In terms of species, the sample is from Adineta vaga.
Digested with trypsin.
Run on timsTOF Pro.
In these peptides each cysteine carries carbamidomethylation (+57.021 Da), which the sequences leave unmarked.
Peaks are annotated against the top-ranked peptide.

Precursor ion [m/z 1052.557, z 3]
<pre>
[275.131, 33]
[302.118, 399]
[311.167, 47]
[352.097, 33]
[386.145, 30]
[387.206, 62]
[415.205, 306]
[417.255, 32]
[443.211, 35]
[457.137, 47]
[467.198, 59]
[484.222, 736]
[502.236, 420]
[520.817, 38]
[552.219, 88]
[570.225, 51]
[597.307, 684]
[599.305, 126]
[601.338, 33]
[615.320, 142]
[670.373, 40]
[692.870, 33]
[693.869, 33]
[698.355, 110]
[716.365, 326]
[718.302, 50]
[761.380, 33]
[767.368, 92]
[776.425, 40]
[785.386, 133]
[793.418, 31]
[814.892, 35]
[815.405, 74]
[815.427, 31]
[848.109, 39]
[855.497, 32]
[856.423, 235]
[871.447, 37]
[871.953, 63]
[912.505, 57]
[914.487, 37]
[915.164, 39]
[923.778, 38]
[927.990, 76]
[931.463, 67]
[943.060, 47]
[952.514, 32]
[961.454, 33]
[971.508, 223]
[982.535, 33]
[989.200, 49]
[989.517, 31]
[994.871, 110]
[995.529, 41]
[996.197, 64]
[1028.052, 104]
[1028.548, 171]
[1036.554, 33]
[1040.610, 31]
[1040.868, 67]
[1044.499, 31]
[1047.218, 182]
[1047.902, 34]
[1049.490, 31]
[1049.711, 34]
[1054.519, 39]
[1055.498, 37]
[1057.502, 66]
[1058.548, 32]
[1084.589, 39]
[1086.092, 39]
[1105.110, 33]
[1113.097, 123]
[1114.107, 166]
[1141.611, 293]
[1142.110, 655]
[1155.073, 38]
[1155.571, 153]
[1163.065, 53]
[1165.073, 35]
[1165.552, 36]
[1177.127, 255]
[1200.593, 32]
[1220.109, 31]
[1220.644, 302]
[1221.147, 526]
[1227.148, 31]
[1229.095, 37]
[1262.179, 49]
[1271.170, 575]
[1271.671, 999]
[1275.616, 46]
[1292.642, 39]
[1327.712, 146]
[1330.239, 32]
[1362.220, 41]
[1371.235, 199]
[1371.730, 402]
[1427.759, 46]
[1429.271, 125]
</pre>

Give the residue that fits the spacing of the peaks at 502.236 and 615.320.
Taking the difference yields 113.084, in agreement with leucine or isoleucine (L/I), residue mass 113.084.

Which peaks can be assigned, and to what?
855.497 y7, 912.505 y8 +G, 1040.610 y9 +K, 692.870 y12++ +NTE, 871.447 y15++ +LDE, 927.990 y16++ +L, 971.508 y17++ +S, 1028.052 y18++ +L, 1084.589 y19++ +I, 1113.097 y20++ +G, 1141.611 y21++ +G, 1177.127 y22++ +A, 1220.644 y23++ +S, 1271.170 y24++ +T, 1327.712 y25++ +I, 1371.235 y26++ +S, 914.487 y26+++, 1427.759 y27++ +L, 994.871 y28+++ +Q, 302.118 b2 +(+42.01)-MQ, 415.205 b3 +L, 502.236 b4 +S, 615.320 b5 +I, 716.365 b6 +T, 931.463 b9 +SAG, 1262.179 y24-H2O++, 1362.220 y26-H2O++, 484.222 b4-H2O, 597.307 b5-H2O, 698.355 b6-H2O, 785.386 b7-H2O, 856.423 b8-H2O, 387.206 a3, 871.953 y15++ 13C, 1028.548 y18++ 13C, 1142.110 y21++ 13C, 1221.147 y23++ 13C, 1271.671 y24++ 13C, 1371.730 y26++ 13C

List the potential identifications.
(+42.01)-MQLSITSAGGILSLLDENTEKGPVYALHR
Posterior probability: 99%